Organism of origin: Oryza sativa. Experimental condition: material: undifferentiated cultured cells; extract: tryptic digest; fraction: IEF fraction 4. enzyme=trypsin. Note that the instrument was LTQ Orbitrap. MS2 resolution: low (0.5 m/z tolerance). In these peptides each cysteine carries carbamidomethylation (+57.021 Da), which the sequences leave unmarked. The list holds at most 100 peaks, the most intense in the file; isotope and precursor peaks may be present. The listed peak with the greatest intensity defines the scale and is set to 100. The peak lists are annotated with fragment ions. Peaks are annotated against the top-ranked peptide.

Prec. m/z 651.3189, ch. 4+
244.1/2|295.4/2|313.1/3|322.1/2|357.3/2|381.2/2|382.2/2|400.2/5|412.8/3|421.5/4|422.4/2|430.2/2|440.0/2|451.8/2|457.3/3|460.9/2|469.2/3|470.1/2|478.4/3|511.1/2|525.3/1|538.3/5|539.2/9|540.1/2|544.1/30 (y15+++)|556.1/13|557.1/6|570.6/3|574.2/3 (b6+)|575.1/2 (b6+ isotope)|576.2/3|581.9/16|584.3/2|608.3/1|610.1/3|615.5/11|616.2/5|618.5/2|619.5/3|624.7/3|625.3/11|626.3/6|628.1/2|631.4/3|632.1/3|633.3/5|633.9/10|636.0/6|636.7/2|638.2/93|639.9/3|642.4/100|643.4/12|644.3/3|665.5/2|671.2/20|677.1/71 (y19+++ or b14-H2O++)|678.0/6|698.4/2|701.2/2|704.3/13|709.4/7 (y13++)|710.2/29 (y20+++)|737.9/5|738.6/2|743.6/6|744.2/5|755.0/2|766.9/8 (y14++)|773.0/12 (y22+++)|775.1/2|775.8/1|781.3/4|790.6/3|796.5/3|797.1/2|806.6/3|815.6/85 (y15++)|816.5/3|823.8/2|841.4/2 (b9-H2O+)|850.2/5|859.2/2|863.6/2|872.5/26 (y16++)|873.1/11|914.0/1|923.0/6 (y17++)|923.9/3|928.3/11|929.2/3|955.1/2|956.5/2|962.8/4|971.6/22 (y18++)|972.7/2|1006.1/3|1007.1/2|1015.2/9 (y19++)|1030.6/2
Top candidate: QSASTVSPTNPDQGLHSAQDSIHPK
Chance of being right: 99%
Modified residues: none
Precursor mass error: +1.8 ppm
Organism: Oryza sativa
Measured neutral mass: 2601.246 Da
Order not shown by the fragments: Q1-A3, S4-T5, Q13-K25